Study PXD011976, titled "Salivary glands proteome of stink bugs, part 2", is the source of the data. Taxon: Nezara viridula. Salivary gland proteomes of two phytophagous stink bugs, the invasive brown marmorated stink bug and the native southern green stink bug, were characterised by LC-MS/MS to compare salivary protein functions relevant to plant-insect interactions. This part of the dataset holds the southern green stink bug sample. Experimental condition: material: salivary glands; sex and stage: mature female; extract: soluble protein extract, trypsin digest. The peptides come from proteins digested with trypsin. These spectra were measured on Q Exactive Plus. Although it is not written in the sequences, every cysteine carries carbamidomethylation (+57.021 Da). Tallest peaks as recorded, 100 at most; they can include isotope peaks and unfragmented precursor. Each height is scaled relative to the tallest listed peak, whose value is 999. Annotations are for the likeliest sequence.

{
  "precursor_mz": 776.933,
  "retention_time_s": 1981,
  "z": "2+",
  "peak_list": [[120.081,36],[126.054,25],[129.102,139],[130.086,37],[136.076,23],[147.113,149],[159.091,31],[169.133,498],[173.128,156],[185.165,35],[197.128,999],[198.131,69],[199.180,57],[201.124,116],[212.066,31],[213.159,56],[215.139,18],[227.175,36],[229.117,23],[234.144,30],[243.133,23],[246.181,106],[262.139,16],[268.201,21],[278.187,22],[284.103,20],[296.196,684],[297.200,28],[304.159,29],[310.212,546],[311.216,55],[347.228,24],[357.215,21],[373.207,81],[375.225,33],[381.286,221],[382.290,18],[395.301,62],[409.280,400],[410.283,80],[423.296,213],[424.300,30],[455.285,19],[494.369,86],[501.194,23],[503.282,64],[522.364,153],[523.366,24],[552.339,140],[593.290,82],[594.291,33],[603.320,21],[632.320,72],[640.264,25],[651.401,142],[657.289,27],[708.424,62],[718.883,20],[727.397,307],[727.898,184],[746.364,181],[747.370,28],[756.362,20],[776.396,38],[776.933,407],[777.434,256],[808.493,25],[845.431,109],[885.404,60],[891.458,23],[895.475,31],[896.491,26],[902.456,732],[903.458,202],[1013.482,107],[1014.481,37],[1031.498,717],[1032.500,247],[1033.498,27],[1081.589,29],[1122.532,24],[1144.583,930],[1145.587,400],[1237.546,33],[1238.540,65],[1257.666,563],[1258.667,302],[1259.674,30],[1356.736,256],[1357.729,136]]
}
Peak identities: 197.128 (b2+); 1144.583 (y10+); 902.456 (y8+); 1031.498 (y9+); 296.196 (b3+); 1257.666 (y11+); 310.212 (int. PVI); 169.133 (a2+); 776.933 (prec++); 1145.587 (y10+ isotope); 409.280 (b4+); 727.397 (y13++); 1258.667 (y11+ isotope); 777.434 (prec++ isotope); 1356.736 (y12+); 1032.500 (y9+ isotope); 381.286 (a4+); 423.296 (int. PVII); 903.458 (y8+ isotope); 727.898 (y13++ isotope); 746.364 (y6+); 522.364 (b5+); 147.113 (y1+); 651.401 (b6+); 552.339 (int. PVIIE); 129.102 (y1-H2O+); 1357.729 (y12+ isotope); 201.124 (int. EV-CO); 845.431 (y7+); 1013.482 (y9-H2O+); 246.181 (y2+); 494.369 (a5+); 410.283 (b4+ isotope); 632.320 (y5+); 198.131 (b2+ isotope); 503.282 (y4+); 708.424 (b7+); 199.180 (int. II-CO); 213.159 (int. VI); 311.216 (int. PVI isotope); 130.086 (y1-NH3+); 1014.481 (y9-H2O+ isotope); 227.175 (int. II); 185.165 (int. VI-CO); 375.225 (y3+); 424.300 (int. PVII isotope); 1259.674 (y11+ 2nd isotope); 297.200 (b3+ isotope); 747.370 (y6+ isotope); 1033.498 (y9+ 2nd isotope); 523.366 (b5+ isotope); 229.117 (int. EV); 243.133 (int. IE); 501.194 (int. NEQE); 278.187 (b3-H2O+); 357.215 (y3-H2O+); 268.201 (a3+); 718.883 (y13-NH3++); 455.285 (int. VIIE); 382.290 (a4+ isotope); 215.139 (int. IE-CO)
Proposed sequence: VPVIIEGVNEQEVK
Confidence: 99%
PTMs: none | Molecular formula: C69H117N17O23 | Bonds covered: 13 of 13 | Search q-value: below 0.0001 | Precursor neutral mass: 1551.851 Da | Residues the ladder does not order: none